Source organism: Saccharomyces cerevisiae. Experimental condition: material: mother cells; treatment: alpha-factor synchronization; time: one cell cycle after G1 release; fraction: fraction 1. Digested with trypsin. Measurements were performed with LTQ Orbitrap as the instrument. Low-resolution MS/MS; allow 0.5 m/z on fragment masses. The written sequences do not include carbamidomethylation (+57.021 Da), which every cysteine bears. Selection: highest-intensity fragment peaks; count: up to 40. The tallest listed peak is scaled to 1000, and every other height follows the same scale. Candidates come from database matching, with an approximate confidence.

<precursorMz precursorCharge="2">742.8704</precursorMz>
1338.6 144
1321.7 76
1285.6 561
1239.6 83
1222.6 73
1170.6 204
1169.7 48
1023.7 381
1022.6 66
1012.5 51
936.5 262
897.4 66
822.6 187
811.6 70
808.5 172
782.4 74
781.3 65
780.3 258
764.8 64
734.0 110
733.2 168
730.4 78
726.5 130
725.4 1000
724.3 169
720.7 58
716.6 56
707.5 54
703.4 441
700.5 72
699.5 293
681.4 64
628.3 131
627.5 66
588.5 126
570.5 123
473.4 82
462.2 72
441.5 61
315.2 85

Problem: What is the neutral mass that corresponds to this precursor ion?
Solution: 1483.726 Da = 2 × (m/z − 1.00728).

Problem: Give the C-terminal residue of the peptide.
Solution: The residue is lysine (K).

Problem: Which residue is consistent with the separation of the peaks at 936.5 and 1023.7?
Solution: The distance between the peaks is 87.2, which fits the residue mass of serine (S), 87.0.

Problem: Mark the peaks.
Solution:
  822.6 y7
  936.5 y8
  1023.7 y9
  1170.6 y10
  1285.6 y11
  707.5 y12++
  315.2 b3
  462.2 b4

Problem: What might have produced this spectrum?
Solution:
1. AQDFSNLDDNIVK[+6.0201] (confident)

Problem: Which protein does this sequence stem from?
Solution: Nucleoporin NIC96 (NIC96, P34077), residues 757 to 769.

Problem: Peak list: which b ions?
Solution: b3 and b4.

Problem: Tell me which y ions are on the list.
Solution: y7, y8, y9, y10, y11 and y12.